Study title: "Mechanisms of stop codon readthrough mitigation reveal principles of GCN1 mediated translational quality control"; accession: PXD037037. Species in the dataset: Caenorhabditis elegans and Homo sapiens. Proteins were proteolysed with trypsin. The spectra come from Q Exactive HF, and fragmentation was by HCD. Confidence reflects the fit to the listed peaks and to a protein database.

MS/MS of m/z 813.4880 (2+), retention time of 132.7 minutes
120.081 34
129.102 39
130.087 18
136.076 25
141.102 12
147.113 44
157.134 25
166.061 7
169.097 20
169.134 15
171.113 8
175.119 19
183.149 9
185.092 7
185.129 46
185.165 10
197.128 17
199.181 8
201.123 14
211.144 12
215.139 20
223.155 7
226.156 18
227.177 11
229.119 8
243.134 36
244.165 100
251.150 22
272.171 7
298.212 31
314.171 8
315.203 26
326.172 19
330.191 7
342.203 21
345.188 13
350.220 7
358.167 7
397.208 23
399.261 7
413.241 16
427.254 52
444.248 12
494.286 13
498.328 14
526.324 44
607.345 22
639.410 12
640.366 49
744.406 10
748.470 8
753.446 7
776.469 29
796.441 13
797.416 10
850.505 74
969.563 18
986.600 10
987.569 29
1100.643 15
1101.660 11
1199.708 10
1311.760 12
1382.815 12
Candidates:
* ALLEVIHPLPVEAPK (0.99)
Calculated monoisotopic mass: 1624.9552 Da
Error: +3.8 ppm
Explained intensity: 83%
Backbone bonds with an ion: 12 of 14
Protein: Twinfilin (twf-2, Q20173)
Species: Caenorhabditis elegans
Stretches of unproven order: A1-L2, P10-V11
Assignments:
147.113  y1
244.165  y2
315.203  y3
444.248  y4
640.366  y6
753.446  y7
850.505  y8
987.569  y9
494.286  y9++
1100.643  y10
1199.708  y11
185.129  b2
298.212  b3
427.254  b4
526.324  b5
639.410  b6
776.469  b7
986.600  b9
1311.760  b12
1382.815  b13
129.102  y1-H2O
130.087  y1-NH3
226.156  y2-H2O
969.563  y9-H2O
157.134  a2
399.261  a4
498.328  a5
748.470  a7
141.102  int AP-CO
169.097  int AP
169.134  int PV-CO
183.149  int PL-CO
197.128  int PV
199.181  int LL-CO
201.123  int EV-CO
211.144  int PL
215.139  int LE-CO
223.155  int IH-CO
227.177  int LL
229.119  int EV
243.134  int LE
251.150  int IH
326.172  int PVE
342.203  int LEV
350.220  int VIH
397.208  int PVEA
607.345  int PLPVEA